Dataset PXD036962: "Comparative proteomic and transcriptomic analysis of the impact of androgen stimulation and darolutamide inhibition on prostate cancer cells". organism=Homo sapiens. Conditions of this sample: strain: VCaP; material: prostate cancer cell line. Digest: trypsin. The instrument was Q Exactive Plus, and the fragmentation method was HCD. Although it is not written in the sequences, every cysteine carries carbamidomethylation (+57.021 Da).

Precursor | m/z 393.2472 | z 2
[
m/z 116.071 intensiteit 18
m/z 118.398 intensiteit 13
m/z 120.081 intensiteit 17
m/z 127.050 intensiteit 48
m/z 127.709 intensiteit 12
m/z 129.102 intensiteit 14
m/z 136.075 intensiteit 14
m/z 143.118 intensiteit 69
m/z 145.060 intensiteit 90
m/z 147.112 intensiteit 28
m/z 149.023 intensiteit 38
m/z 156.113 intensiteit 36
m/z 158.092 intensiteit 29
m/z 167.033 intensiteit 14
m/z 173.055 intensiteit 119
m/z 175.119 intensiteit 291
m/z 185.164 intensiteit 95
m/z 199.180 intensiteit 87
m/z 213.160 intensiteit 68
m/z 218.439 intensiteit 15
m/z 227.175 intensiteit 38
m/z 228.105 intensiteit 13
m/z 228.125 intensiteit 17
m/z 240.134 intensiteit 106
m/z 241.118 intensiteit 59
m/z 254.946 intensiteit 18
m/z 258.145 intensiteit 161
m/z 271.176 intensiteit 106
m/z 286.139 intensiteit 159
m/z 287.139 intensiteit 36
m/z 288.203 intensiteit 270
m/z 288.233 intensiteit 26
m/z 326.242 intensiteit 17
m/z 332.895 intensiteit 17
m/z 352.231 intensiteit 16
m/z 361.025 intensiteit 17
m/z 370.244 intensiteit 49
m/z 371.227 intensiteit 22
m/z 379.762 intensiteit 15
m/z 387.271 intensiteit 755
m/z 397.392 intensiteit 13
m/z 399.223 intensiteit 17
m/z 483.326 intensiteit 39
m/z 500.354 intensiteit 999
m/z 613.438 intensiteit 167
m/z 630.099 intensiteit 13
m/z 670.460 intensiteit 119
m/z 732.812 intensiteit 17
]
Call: GDIIVLR, 0.30; or GDLLVLR, 0.30; or GDLIVIR, 0.30
Mass alone cannot separate the I and L versions.
Measured neutral mass: 784.480 Da
What each peak is for the leading candidate: 175.119 y1, 288.203 y2, 387.271 y3, 500.354 y4, 613.438 y5, 173.055 b2, 286.139 b3, 399.223 b4, 158.092 y1-NH3, 271.176 y2-NH3, 370.244 y3-NH3, 483.326 y4-NH3, 145.060 a2, 258.145 a3, 371.227 a4, 185.164 IV-CO internal, 199.180 II-CO internal, 213.160 IV internal, 227.175 II internal, 326.242 IIV internal